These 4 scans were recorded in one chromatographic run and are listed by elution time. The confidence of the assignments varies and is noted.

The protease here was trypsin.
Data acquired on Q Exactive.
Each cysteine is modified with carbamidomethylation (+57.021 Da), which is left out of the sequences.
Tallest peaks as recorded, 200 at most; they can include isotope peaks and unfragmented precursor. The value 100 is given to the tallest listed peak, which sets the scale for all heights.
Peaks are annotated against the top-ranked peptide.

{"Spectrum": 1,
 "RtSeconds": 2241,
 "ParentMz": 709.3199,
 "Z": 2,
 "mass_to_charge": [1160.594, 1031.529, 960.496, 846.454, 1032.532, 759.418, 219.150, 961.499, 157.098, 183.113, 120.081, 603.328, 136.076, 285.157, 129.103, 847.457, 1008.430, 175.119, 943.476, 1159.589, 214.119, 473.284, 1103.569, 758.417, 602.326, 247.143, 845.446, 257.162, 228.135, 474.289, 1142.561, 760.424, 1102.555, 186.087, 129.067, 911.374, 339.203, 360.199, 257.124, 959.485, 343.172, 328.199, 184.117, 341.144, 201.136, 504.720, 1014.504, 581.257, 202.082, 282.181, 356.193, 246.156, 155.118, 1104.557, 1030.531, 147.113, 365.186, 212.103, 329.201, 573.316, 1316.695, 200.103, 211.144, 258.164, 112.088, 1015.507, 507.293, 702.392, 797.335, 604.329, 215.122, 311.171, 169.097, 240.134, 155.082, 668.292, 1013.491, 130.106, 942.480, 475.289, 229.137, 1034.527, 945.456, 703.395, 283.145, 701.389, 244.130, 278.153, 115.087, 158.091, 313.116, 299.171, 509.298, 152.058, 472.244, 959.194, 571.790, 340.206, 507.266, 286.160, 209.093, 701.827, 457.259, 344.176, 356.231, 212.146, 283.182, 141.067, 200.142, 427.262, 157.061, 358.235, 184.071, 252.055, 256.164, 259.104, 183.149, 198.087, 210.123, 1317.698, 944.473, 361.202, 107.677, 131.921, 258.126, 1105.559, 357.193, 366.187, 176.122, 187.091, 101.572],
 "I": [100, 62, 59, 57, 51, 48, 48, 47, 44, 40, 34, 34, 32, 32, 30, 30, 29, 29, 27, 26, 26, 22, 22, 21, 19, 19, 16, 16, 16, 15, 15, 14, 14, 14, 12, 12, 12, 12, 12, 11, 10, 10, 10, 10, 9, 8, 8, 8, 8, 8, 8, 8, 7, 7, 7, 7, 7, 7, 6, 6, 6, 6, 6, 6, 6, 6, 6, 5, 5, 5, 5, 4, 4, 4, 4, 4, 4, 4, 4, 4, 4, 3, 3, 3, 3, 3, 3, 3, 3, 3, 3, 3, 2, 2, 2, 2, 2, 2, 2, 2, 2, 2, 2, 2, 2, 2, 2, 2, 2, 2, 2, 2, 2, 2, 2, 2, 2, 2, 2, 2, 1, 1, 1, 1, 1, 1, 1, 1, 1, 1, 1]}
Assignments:
ion	m/z
F immonium	120.081
y1-H2O	129.103
y1-H2O 13C	130.106
Y immonium	136.076
y1	147.113
a2	219.150
b2	247.143
y2	278.153
y3	365.186
y3 13C	366.187
y9++	504.720
b4	507.266
y5	581.257
y6	668.292
y7	797.335
y8	911.374
y9	1008.430
Top candidate: VFYPNESSESMK
P(correct): 0.95
Explained intensity: 16%

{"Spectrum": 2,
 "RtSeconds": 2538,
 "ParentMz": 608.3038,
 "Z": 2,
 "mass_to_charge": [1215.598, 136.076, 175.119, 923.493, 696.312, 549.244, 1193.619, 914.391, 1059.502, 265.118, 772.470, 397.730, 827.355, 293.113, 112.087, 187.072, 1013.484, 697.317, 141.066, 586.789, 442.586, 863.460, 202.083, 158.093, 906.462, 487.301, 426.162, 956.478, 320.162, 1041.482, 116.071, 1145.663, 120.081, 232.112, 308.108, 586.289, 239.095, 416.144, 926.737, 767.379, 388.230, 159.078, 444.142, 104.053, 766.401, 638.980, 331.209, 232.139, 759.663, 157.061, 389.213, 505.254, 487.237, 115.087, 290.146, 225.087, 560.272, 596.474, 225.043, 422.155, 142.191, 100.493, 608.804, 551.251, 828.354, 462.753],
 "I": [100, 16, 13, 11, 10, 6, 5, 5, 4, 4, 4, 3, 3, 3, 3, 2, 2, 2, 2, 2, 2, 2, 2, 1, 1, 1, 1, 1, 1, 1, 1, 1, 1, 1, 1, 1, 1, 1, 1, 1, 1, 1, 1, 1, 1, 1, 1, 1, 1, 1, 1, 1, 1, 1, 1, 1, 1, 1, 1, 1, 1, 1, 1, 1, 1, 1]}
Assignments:
ion	m/z
R-NH3 immonium	112.087
Y immonium	136.076
y1-NH3	158.093
y1	175.119
y2	232.139
a2	265.118
b2	293.113
y3	331.209
a3	416.144
b3	444.142
y7	772.470
y8-NH3	906.462
y8	923.493
b9	1041.482
precursor	1215.598
Top candidate: YEELQVTVGR, carrying a sodium ion in place of a proton (+21.982 Da) at an undetermined site
P(correct): 0.30
Lower-ranked matches: other (0.70)

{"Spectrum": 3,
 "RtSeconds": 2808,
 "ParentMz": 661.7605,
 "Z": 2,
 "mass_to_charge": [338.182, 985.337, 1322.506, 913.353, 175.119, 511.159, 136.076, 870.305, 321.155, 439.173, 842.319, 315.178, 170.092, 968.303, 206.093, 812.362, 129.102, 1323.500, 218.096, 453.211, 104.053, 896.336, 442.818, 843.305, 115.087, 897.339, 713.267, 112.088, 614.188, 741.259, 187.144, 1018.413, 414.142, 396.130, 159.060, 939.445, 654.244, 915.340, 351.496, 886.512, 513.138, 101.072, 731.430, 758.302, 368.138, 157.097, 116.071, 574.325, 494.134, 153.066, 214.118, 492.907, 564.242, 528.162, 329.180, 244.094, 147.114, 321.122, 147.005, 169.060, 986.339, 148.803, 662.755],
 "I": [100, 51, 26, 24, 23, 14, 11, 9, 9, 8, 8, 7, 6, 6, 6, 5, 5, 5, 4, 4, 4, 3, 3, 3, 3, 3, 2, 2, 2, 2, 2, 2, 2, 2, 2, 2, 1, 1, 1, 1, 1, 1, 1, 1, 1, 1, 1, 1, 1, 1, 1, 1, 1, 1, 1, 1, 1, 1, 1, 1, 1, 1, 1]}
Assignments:
ion	m/z
Q immonium	101.072
M immonium	104.053
R-NH3 immonium	112.088
Y immonium	136.076
y1	175.119
a2	218.096
y2-NH3	321.155
y2	338.182
y3	453.211
b4-NH3	494.134
b4	511.159
y4-H2O	564.242
y6	812.362
a7	842.319
b7	870.305
b8-NH3	968.303
b8	985.337
b8 13C	986.339
precursor	1322.506
precursor 13C	1323.500
Top candidate: NMQDMVEDYR with a sodium ion in place of a proton (+21.982 Da) (unlocalised)
P(correct): 0.90

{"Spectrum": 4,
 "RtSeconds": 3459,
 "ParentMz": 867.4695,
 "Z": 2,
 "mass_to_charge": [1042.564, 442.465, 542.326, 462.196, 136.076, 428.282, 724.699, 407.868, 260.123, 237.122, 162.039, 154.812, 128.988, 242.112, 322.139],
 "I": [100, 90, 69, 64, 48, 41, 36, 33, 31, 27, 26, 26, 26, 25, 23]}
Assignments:
ion	m/z
Y immonium	136.076
b3-H2O	242.112
b3	260.123
int TYG	322.139
y4	428.282
b5-H2O	462.196
y6	542.326
y11	1042.564
Top candidate: SATYGLVAGCVIGGPIAK
P(correct): 0.60
Lower-ranked matches: other (0.40)